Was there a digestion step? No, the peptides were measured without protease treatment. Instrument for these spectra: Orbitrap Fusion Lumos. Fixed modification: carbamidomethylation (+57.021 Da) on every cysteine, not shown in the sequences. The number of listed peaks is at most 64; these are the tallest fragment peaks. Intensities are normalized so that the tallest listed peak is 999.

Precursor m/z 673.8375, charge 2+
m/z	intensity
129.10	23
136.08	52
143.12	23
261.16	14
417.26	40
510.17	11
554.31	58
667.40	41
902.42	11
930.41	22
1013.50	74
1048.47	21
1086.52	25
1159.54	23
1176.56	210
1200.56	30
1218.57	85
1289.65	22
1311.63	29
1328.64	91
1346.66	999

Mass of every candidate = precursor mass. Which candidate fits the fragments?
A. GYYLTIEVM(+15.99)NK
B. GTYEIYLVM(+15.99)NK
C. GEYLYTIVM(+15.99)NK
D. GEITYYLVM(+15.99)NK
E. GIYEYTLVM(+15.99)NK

Option E.

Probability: 99%
Peak labels: 129.10 -> y1-18, 136.08 -> imm Y, 143.12 -> a2, 261.16 -> y2, 1013.50 -> y8, 1086.52 -> b9, 1159.54 -> y9-17, 1176.56 -> y9, 1200.56 -> b10, 1289.65 -> y10, 1346.66 -> prec